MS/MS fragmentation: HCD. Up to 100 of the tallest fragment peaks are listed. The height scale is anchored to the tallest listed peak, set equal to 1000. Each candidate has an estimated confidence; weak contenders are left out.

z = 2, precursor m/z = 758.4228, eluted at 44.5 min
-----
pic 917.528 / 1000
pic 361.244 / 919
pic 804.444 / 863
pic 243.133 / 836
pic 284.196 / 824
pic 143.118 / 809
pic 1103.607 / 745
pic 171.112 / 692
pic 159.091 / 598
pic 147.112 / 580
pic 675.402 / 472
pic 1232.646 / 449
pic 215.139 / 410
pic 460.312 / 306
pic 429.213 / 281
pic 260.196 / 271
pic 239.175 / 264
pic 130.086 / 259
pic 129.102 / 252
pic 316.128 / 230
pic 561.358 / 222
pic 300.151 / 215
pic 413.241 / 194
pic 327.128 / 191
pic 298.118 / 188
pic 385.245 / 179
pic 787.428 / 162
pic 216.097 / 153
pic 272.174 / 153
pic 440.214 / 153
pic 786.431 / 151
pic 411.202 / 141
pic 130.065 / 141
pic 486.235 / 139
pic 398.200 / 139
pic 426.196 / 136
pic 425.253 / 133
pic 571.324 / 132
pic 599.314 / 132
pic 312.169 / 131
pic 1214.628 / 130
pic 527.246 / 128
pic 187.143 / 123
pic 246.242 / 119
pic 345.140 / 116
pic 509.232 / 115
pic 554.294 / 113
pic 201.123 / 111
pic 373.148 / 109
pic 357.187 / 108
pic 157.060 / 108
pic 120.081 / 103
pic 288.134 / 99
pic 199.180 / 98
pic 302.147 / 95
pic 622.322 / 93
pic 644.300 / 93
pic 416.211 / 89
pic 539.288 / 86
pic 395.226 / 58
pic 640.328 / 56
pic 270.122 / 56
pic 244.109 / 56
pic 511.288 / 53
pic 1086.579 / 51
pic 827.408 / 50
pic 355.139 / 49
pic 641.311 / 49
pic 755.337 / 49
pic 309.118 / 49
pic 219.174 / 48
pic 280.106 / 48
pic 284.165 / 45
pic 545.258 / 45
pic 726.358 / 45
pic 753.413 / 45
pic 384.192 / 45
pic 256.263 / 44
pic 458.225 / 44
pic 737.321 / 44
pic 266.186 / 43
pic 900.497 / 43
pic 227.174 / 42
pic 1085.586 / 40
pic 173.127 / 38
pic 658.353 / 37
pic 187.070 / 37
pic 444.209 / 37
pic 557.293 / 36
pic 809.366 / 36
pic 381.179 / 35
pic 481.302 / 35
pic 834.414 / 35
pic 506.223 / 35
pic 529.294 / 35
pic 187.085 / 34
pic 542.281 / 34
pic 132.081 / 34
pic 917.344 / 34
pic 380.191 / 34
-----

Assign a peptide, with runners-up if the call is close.
GLIEWLENTVTLK
Confidence in the match: secure, 99%

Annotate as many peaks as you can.
y1-H2O = 129.102; y1-NH3 = 130.086; a2 = 143.118; y1 = 147.112; imm W = 159.091; b2 = 171.112; TV-CO internal = 173.127; TL-CO internal = 187.143; LI-CO internal = 199.180; TV internal = 201.123; TL internal = 215.139; NT internal = 216.097; LI internal = 227.174; IE internal = 243.133; y2 = 260.196; b3-H2O = 266.186; b3 = 284.196; EW-CO internal = 288.134; EW-H2O internal = 298.118; EW internal = 316.128; ENT-H2O internal = 327.128; ENT internal = 345.140; y3 = 361.244; a4 = 385.245; b4-H2O = 395.226; IEW-H2O internal = 411.202; b4 = 413.241; NTVT internal = 416.211; IEW internal = 429.213; ENTV internal = 444.209; LENT internal = 458.225; y4 = 460.312; y5 = 561.358; a5 = 571.324; b5 = 599.314; y6 = 675.402; y7-H2O = 786.431; y7 = 804.444; y8-NH3 = 900.497; y8 = 917.528; y9-NH3 = 1086.579; y9 = 1103.607; y10-H2O = 1214.628; y10 = 1232.646